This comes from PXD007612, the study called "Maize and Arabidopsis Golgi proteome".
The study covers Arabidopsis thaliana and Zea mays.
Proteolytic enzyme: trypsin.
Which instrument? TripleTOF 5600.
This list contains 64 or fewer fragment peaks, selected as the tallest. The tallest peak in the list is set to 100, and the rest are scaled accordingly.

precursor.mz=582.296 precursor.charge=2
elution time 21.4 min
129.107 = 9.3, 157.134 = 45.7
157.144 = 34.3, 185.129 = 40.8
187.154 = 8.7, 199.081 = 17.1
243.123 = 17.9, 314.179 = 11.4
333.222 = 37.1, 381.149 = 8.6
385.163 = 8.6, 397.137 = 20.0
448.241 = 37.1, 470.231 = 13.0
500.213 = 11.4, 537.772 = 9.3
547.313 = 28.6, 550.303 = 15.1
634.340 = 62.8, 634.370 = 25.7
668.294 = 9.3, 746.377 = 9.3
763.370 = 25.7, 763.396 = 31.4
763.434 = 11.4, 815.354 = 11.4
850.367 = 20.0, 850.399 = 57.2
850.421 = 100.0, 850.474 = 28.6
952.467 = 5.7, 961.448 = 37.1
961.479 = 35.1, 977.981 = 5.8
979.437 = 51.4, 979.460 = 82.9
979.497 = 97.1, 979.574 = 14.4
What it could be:
#1 ALESESVDSVK: 99%
Molecular formula: C48H82N12O21; Backbone bonds with an ion: 7 of 10; Neutral mass: 1162.577 Da
Peak identities:
129.107 = 9.3 [?], 157.134 = 45.7 [a2+]
157.144 = 34.3 [?], 185.129 = 40.8 [b2+]
187.154 = 8.7 [?], 199.081 = 17.1 [?]
243.123 = 17.9 [?], 314.179 = 11.4 [b3+]
333.222 = 37.1 [y3+], 381.149 = 8.6 [?]
385.163 = 8.6 [?], 397.137 = 20.0 [?]
448.241 = 37.1 [y4+], 470.231 = 13.0 [?]
500.213 = 11.4 [?], 537.772 = 9.3 [y10-H2O++]
547.313 = 28.6 [y5+], 550.303 = 15.1 [?]
634.340 = 62.8 [y6+], 634.370 = 25.7 [?]
668.294 = 9.3 [?], 746.377 = 9.3 [y7-NH3+]
763.370 = 25.7 [?], 763.396 = 31.4 [y7+]
763.434 = 11.4 [?], 815.354 = 11.4 [?]
850.367 = 20.0 [?], 850.399 = 57.2 [?]
850.421 = 100.0 [y8+], 850.474 = 28.6 [?]
952.467 = 5.7 [?], 961.448 = 37.1 [y9-H2O+]
961.479 = 35.1 [?], 977.981 = 5.8 [?]
979.437 = 51.4 [?], 979.460 = 82.9 [y9+]
979.497 = 97.1 [?], 979.574 = 14.4 [?]